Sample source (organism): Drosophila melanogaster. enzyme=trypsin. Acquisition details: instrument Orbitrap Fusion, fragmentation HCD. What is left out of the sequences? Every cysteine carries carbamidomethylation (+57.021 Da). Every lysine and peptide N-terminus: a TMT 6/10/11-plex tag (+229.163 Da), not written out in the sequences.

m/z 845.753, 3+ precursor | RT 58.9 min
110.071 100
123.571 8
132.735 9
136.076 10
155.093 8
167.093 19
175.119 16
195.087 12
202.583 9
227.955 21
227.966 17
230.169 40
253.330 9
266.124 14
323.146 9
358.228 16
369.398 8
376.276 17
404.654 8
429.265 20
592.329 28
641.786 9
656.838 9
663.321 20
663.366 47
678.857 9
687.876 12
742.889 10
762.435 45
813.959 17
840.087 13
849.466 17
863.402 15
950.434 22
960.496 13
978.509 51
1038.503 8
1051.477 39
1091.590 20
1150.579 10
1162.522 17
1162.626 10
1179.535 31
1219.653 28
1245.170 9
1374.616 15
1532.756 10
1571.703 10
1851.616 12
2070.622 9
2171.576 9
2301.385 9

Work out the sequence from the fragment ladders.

The uncharged mass of the precursor at m/z 845.753 (3+) is 2534.237 Da.

Stepping through the y ions from the C-terminus, beginning from water plus a proton (19.018):
y1 175.119: +156.101 = R
y? 663.321: +488.202 = unidentified residues
y? 863.402: +200.081 = possibly A + E (order not shown)
y? 950.434: +87.032 = S
y? 1051.477: +101.043 = T
y? 1179.535: +128.058 = Q
How far from the last y ion to MH+? 1355.71 = unidentified residues

b series, reading in from the N-terminus, initial value a proton (1.007):
b1 358.228: +357.221 = Q with the terminal +229.16
b2 429.265: +71.037 = A
b3 592.329: +163.064 = Y
b4 663.366: +71.037 = A
b5 762.435: +99.069 = V
b6 849.466: +87.031 = S
b7 978.509: +129.043 = E
b8 1091.590: +113.081 = L/I
b9 1162.626: +71.036 = A
b10 1219.653: +57.027 = G

Across the two ladders, b 1219.653 to the complement of y 1179.535: 137.06 = H

These steps get as far as QAYAVSELAGHQTS<200.081><488.202>R, leaving the gaps open. L is written for L/I.

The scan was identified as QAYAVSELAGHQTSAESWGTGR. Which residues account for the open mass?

AE weighs 200.080, for the gap of 200.081.
SWGTG weighs 488.202, for the gap of 488.202.
Total: 2534.235 Da calculated, 2534.237 Da from the precursor.

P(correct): 0.99
Peak identities:
- y1, 175.119
- y6, 663.321
- y8, 863.402
- y9, 950.434
- y10, 1051.477
- y11, 1179.535
- b1, 358.228
- b2, 429.265
- b3, 592.329
- b4, 663.366
- b5, 762.435
- b6, 849.466
- b7, 978.509
- b8, 1091.590
- b9, 1162.626
- b10, 1219.653
- b11++, 678.857
- b12++, 742.889
- y11-NH3, 1162.522
- b7-H2O, 960.496
- int(GH-CO), 167.093
- int(GH), 195.087
- int(HQ), 266.124
- int(GHQ), 323.146
- immonium H, 110.071
- immonium Y, 136.076
- whole tag, 230.169